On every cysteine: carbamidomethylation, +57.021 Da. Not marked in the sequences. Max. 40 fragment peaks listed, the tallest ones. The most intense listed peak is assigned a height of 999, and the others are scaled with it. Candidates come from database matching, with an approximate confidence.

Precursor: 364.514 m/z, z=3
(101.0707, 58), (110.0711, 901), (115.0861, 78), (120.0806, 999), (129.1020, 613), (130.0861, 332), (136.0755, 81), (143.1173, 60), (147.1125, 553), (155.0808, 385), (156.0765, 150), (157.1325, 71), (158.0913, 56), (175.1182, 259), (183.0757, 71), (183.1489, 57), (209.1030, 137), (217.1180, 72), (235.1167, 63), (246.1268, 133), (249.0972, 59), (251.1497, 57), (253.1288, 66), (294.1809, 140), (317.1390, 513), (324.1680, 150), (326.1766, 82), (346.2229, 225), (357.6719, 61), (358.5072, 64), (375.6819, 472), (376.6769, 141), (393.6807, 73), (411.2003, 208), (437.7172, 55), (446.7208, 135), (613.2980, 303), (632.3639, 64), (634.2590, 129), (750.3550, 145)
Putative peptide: QAAAHGDFFK
Probability correct: 99%
PTMs: none | Theoretical neutral mass: 1090.5196 Da | Matched intensity: 73% | Precursor neutral mass: 1090.520 Da
Assigned peaks:
101.0707 → a1
110.0711 → Imm-H
120.0806 → Imm-F
129.1020 → y1-H2O
130.0861 → y1-NH3
147.1125 → y1
183.0757 → b2-NH3
209.1030 → int AH
253.1288 → b3-H2O
294.1809 → y2
317.1390 → b7-H2O++
324.1680 → b4-H2O
358.5072 → precursor-H2O+++
375.6819 → y6++
411.2003 → y7++
437.7172 → y8-H2O++
446.7208 → y8++
613.2980 → y5
634.2590 → b7-NH3
750.3550 → y6

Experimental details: Recorded for this sample: run type: standard; material: synthetic tryptic peptide pool. Fragment spectra were generated by HCD and measured on Orbitrap Fusion ETD. Material: synthetic peptides.